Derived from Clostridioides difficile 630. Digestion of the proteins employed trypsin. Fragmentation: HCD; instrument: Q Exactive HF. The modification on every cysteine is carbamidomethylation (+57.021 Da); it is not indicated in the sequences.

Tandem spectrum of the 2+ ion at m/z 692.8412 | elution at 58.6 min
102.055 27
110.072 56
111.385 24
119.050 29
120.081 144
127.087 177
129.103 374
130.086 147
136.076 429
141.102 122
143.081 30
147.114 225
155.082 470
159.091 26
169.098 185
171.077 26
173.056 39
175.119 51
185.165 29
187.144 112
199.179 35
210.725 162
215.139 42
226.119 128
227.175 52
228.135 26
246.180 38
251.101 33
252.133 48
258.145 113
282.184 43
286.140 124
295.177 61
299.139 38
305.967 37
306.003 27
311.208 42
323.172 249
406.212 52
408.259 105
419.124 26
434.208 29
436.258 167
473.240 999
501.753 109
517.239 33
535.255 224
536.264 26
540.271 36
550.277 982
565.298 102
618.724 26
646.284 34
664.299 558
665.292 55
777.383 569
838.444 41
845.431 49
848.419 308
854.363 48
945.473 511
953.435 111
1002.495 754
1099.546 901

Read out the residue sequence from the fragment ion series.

Precursor m/z 692.8412 at 2+ works out to 1383.668 Da neutral mass.

Reading from the C-terminal end, the y series starts at water plus a proton (19.018):
y1 147.114: +128.096 = K
y2 246.180: +99.066 = V
y3 406.212: +160.032 = C(+57.02)
y4 535.255: +129.043 = E
y5 664.299: +129.044 = E
y6 777.383: +113.084 = L/I
y7 848.419: +71.036 = A
y8 945.473: +97.054 = P
y9 1002.495: +57.022 = G
y10 1099.546: +97.051 = P
Difference between MH+ and the last y ion: 285.13 = a gap that could be E + R, or V + W

b ions read from the N-terminal end; the starting point is a proton (1.007):
b2 173.056: +172.049 = a gap that could be D + G
b3 286.140: +113.084 = L/I

That gives <gap 172.049>LPGPALEECVK; these steps do not settle the rest. I and L are not distinguished.

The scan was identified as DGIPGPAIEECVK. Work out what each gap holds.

The gap of 172.049 is DG, calculated 172.048.
The peptide's calculated mass is 1383.670 Da.

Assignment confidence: 99%
Peaks accounted for: y8++ 473.240, y10++ 550.277, y10+ 1099.546, y9+ 1002.495, y6+ 777.383, y5+ 664.299, y8+ 945.473, int(PG) 155.082, y1-H2O+ 129.103, y7+ 848.419, int(PGPA) 323.172, y1+ 147.114, y4+ 535.255, int(PA) 169.098, int(PG-CO) 127.087, int(PGPAI) 436.258, y1-NH3+ 130.086, int(GPA) 226.119, b3+ 286.140, int(PA-CO) 141.102, a3+ 258.145, y9++ 501.753, int(PGPAIE) 565.298, y3+ 406.212, int(PGP) 252.133, int(PAI) 282.184, b2+ 173.056, y2+ 246.180, y5-H2O+ 646.284, y4-H2O+ 517.239, immonium E 102.055, int(EEC) 419.124